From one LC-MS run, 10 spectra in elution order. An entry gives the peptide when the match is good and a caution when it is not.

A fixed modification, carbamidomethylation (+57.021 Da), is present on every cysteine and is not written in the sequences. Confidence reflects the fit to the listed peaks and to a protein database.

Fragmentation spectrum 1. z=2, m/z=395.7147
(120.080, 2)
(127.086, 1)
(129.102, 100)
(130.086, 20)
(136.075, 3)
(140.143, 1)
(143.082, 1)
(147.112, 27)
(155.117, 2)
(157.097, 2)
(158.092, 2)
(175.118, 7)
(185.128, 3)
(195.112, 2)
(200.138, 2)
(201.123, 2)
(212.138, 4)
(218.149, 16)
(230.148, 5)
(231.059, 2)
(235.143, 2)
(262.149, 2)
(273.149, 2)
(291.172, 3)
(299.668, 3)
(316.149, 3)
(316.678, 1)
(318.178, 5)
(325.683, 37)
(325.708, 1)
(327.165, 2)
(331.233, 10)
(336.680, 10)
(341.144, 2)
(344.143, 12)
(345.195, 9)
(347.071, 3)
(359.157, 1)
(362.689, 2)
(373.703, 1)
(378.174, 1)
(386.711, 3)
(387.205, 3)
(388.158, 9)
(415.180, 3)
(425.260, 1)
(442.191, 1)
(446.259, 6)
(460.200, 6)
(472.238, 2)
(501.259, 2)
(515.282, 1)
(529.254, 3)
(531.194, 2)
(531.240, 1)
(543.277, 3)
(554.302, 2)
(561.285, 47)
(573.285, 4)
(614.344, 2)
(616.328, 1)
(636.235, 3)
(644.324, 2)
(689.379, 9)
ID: TKDDLAK 0.99
Peak assignments: 129.102 -> y1-H2O | 130.086 -> y1-NH3 | 147.112 -> y1 | 185.128 -> int(LA) | 200.138 -> y2-H2O | 201.123 -> y2-NH3 | 212.138 -> b2-H2O | 218.149 -> y2 | 230.148 -> b2 | 231.059 -> int(DD) | 327.165 -> b3-H2O | 331.233 -> y3 | 336.680 -> y6-NH3^2+ | 344.143 -> int(DDL) | 345.195 -> y6^2+ | 359.157 -> int(KDD) | 386.711 -> parent-H2O^2+ | 387.205 -> parent-NH3^2+ | 415.180 -> int(DDLA) | 442.191 -> b4-H2O | 446.259 -> y4 | 460.200 -> b4 | 472.238 -> int(KDDL) | 543.277 -> y5-H2O | 561.285 -> y5 | 573.285 -> b5 | 616.328 -> a6 | 644.324 -> b6 | 689.379 -> y6

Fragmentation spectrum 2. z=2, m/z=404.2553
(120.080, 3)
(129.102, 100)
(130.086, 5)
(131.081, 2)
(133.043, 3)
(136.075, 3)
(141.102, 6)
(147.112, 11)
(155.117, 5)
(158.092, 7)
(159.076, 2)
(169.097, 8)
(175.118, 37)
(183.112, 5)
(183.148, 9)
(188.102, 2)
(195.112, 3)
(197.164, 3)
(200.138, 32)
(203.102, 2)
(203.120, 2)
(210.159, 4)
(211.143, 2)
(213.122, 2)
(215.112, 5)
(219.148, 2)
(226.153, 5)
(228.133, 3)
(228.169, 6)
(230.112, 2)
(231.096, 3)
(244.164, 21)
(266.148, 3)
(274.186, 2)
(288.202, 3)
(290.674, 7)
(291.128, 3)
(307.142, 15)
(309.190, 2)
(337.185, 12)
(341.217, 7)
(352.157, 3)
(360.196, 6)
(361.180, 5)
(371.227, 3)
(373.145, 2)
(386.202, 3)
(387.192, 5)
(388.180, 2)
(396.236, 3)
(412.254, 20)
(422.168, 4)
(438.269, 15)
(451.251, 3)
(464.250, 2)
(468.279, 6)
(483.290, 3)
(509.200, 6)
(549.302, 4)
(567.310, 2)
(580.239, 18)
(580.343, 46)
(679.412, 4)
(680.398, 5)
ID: KVPAPAPK 0.99
Peak assignments: 129.102 -> y1-H2O | 130.086 -> y1-NH3 | 147.112 -> y1 | 210.159 -> b2-H2O | 211.143 -> b2-NH3 | 226.153 -> y2-H2O | 228.169 -> b2 | 244.164 -> y2 | 266.148 -> int(PAP) | 290.674 -> y6^2+ | 337.185 -> int(PAPA) | 412.254 -> y4 | 483.290 -> y5 | 580.343 -> y6 | 679.412 -> y7

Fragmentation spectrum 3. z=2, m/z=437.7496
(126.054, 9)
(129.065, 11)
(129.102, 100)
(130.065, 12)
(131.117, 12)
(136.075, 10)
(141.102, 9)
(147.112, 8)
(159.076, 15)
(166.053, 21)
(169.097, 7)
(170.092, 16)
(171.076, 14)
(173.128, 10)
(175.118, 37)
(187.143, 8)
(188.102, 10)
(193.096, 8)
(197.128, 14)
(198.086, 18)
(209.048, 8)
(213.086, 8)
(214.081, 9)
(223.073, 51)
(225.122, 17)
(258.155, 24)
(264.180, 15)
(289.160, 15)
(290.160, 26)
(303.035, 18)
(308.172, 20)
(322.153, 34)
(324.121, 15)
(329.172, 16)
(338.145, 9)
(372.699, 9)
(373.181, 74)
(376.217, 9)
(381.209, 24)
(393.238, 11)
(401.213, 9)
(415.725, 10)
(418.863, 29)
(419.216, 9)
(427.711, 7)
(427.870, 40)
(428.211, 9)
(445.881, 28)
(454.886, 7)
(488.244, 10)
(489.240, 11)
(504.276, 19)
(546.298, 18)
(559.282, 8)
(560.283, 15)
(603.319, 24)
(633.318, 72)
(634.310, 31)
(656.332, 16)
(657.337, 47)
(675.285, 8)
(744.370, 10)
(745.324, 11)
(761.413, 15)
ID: KLEDTIR 0.60; or IKEVTER 0.20
The evidence is split between these peptides.
Peak assignments, taking the likeliest candidate: 175.118 -> y1 | 504.276 -> y4 | 633.318 -> y5
Probably co-isolated: QSPASPER [z=2] - 401.213 -> y3 | 488.244 -> y4 | 559.282 -> y5 | 656.332 -> y6

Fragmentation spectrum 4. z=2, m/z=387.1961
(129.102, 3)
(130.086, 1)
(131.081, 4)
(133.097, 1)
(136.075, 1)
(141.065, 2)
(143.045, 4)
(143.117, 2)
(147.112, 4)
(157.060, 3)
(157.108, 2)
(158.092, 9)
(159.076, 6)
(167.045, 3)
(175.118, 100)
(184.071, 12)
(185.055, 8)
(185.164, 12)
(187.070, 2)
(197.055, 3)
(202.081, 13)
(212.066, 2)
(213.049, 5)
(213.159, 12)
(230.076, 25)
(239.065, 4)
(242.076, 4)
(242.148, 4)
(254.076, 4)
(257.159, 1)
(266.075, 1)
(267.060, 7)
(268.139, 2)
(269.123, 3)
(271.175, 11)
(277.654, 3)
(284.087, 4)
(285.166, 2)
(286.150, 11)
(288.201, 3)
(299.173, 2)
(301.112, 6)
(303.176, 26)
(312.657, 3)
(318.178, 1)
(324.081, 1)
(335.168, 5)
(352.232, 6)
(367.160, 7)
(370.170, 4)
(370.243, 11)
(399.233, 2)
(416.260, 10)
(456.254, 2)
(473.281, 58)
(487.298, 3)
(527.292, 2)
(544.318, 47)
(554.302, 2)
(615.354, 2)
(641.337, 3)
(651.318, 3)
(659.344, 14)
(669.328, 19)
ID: NDAGIQR 0.99
Peak assignments: 157.108 -> y1-H2O | 158.092 -> y1-NH3 | 159.076 -> int(DA-CO) | 175.118 -> y1 | 187.070 -> int(DA) | 202.081 -> a2 | 212.066 -> b2-H2O | 213.049 -> b2-NH3 | 230.076 -> b2 | 242.148 -> int(IQ) | 284.087 -> b3-NH3 | 285.166 -> y2-H2O | 286.150 -> y2-NH3 | 301.112 -> b3 | 303.176 -> y2 | 399.233 -> y3-NH3 | 416.260 -> y3 | 456.254 -> y4-NH3 | 473.281 -> y4 | 527.292 -> y5-NH3 | 544.318 -> y5 | 641.337 -> y6-H2O | 659.344 -> y6

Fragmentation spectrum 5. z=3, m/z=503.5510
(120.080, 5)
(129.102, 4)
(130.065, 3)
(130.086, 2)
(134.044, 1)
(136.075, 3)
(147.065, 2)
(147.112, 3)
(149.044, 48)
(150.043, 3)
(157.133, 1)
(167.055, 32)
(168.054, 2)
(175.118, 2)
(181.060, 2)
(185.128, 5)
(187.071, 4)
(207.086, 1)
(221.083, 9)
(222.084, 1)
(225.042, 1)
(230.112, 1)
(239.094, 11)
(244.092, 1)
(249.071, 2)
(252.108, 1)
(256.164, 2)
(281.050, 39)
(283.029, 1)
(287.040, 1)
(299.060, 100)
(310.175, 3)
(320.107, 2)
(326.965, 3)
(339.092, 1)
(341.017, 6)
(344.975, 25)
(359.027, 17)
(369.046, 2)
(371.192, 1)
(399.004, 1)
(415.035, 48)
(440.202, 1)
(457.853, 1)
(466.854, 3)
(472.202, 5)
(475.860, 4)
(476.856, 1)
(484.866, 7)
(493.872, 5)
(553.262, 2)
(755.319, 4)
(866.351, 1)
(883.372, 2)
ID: NM[+15.9949]NHIQSDNEYK 0.90
Peak assignments: 129.102 -> y1-H2O | 130.086 -> y1-NH3 | 136.075 -> imm Y | 147.112 -> y1 | 310.175 -> y2 | 553.262 -> y4 | 755.319 -> y6 | 866.351 -> y7-NH3 | 883.372 -> y7

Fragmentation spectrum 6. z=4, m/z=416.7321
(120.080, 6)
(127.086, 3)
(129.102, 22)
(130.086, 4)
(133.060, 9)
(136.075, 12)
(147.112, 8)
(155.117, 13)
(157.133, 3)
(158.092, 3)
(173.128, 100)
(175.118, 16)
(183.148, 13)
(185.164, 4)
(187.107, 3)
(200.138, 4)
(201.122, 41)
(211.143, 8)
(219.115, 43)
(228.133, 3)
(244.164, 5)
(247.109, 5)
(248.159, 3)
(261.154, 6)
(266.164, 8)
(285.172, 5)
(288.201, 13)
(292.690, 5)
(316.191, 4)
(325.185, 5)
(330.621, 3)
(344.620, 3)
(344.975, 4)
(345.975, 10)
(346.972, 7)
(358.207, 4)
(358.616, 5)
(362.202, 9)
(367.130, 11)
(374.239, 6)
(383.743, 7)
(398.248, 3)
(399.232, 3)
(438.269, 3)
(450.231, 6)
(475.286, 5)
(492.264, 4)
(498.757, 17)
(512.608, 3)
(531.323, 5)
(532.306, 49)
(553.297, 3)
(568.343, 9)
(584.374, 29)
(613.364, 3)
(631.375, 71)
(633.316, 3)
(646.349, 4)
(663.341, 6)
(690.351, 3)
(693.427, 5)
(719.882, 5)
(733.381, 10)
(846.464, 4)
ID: KPLNIDHLSDDKLR 0.90
Peak assignments: 158.092 -> y1-NH3 | 175.118 -> y1 | 200.138 -> y3-NH3^2+ | 266.164 -> y4^2+ | 288.201 -> y2 | 492.264 -> y8^2+ | 512.608 -> y13^3+ | 531.323 -> y4 | 646.349 -> y5 | 663.341 -> y11^2+ | 719.882 -> y12^2+ | 733.381 -> y6 | 846.464 -> y7
Probably co-isolated: SLVGLGGTK [z=2] - 147.112 -> y1 | 201.122 -> b2 | 248.159 -> y2 | 362.202 -> y4 | 475.286 -> y5 | 532.306 -> y6 | 631.375 -> y7

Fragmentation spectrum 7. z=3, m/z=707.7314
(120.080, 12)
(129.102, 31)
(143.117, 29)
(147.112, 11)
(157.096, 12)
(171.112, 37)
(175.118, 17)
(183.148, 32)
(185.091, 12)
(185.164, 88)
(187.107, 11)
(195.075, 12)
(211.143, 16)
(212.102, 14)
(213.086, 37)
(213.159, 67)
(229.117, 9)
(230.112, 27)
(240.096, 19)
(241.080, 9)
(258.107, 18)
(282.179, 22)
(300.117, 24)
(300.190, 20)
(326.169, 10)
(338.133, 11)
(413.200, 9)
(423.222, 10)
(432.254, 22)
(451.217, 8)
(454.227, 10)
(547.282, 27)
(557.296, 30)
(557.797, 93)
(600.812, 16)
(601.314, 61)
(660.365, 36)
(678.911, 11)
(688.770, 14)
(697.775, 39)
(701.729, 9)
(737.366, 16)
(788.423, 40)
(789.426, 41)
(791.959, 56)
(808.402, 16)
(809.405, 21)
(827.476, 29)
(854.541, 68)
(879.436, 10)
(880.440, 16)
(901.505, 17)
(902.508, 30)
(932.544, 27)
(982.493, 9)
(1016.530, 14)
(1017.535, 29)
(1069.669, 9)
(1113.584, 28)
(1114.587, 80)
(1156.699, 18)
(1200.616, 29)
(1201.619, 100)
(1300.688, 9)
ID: QEPIAPESISSKPVIVTGLR 0.90
Peak assignments: 175.118 -> y1 | 230.112 -> a2 | 240.096 -> b2-H2O | 241.080 -> b2-NH3 | 258.107 -> b2 | 338.133 -> b3-NH3 | 451.217 -> b4-NH3 | 678.911 -> y13^2+ | 701.729 -> parent-H2O^3+ | 791.959 -> y15^2+ | 827.476 -> y16^2+ | 854.541 -> y8 | 932.544 -> y18^2+ | 1069.669 -> y10 | 1156.699 -> y11
Probably co-isolated: IVSPDLQLDASVR [z=2] - 213.159 -> b2 | 300.190 -> b3 | 432.254 -> y4 | 547.282 -> y5 | 660.365 -> y6 | 788.423 -> y7 | 901.505 -> y8 | 1016.530 -> y9 | 1113.584 -> y10 | 1200.616 -> y11

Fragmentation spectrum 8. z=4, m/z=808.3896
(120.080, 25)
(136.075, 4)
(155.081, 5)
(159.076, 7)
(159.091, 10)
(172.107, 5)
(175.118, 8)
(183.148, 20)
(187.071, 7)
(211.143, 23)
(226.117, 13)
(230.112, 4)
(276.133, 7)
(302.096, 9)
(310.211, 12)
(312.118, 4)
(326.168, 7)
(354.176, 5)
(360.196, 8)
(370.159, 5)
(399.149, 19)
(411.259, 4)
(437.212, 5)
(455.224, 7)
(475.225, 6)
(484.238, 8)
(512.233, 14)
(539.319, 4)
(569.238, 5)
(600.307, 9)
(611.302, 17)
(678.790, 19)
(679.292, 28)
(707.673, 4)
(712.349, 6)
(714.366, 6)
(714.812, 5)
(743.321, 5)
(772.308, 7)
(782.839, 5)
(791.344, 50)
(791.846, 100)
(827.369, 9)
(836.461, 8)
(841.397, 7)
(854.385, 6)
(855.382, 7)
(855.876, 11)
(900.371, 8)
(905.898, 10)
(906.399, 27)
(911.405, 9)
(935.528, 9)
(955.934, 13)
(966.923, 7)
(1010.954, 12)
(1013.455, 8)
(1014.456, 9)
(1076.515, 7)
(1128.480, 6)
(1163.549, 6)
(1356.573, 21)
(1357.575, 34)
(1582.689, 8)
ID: LLGPQNAAAVFQAQNSDVQDSPQHNPEQAR 0.90
Peak assignments: 120.080 -> imm F | 175.118 -> y1 | 600.307 -> y5 | 836.461 -> b9 | 854.385 -> y15^2+ | 911.405 -> y16^2+ | 935.528 -> b10 | 966.923 -> y17-NH3^2+ | 1010.954 -> y18^2+ | 1076.515 -> y9 | 1163.549 -> y10
Probably co-isolated: DADPLVTGAPGAPMDLQCHDANR [z=3] - 187.071 -> b2 | 302.096 -> b3 | 360.196 -> y3 | 399.149 -> b4 | 475.225 -> y4 | 512.233 -> b5 | 611.302 -> b6 | 712.349 -> b7 | 772.308 -> y6 | 900.371 -> y7 | 1013.455 -> y8 | 1128.480 -> y9 | 1356.573 -> y11

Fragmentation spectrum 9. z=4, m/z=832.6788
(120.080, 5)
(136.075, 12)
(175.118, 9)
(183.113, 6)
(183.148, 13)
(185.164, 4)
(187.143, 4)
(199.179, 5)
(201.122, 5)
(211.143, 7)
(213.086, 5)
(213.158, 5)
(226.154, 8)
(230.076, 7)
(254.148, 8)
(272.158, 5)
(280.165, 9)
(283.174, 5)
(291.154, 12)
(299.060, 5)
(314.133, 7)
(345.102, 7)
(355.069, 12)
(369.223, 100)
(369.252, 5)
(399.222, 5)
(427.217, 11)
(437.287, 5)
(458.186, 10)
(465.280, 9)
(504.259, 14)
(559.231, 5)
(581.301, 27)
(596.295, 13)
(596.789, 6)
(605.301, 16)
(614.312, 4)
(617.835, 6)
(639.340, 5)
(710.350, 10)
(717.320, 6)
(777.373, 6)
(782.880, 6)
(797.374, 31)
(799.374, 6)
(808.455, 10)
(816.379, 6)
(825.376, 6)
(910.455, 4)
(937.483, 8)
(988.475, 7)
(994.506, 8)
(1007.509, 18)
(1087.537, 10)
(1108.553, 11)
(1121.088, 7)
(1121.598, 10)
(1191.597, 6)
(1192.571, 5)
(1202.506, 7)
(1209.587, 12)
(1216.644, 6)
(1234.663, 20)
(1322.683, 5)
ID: VTAVNEYGPGVPTDIPKPVLASDPLSEPDPPR 0.90
Peak assignments: 136.075 -> imm Y | 175.118 -> y1 | 183.113 -> b2-H2O | 183.148 -> int(IP-CO) | 185.164 -> int(VL-CO) | 201.122 -> b2 | 211.143 -> int(IP) | 213.086 -> int(DP) | 213.158 -> int(VL) | 226.154 -> int(PK) | 254.148 -> b3-H2O | 272.158 -> b3 | 291.154 -> y5^2+ | 314.133 -> int(PTD) | 369.223 -> y3 | 427.217 -> int(PTDI) | 504.259 -> y9^2+ | 581.301 -> y5 | 596.295 -> b6-H2O | 614.312 -> b6 | 710.350 -> y6 | 777.373 -> b7 | 797.374 -> y7 | 816.379 -> b8-H2O | 910.455 -> y8 | 988.475 -> b10 | 1007.509 -> y9 | 1087.537 -> b11 | 1121.088 -> y21^2+ | 1121.598 -> y21^2+ isotope

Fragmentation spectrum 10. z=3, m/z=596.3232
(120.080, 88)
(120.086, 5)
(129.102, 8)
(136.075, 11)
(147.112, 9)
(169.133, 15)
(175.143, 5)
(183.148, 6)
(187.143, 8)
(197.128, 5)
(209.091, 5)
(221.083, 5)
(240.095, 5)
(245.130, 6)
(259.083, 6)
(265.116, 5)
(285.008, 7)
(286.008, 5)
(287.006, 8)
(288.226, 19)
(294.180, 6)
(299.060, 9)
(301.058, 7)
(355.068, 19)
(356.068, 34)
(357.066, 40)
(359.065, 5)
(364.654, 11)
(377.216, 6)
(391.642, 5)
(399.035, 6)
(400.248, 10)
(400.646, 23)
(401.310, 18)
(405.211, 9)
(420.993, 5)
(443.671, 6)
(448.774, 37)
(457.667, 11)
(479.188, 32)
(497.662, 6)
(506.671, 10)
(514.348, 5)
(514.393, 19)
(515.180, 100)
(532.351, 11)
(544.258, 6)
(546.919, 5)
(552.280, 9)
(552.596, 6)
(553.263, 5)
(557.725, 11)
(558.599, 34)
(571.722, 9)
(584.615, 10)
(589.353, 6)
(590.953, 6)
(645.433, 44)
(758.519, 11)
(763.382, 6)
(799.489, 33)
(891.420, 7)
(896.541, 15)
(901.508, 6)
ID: EPPVFSSFPPIVETLK 0.90
Peak assignments: 120.080 -> imm F | 129.102 -> y1-H2O | 147.112 -> y1 | 209.091 -> b2-H2O | 294.180 -> int(PPV) | 400.248 -> y7^2+ | 405.211 -> b4-H2O | 448.774 -> y8^2+ | 552.280 -> b5-H2O | 589.353 -> y5 | 799.489 -> y7 | 891.420 -> b8 | 896.541 -> y8

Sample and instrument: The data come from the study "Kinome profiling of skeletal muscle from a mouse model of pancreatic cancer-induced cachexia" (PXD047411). The sample is from Mus musculus. The sample: strain: C57BL/6J; material: quadriceps muscle; extract: multiplexed kinase inhibitor bead enrichment. Digest: trypsin. The measurements used Q Exactive HF as the mass spectrometer and HCD for fragmentation.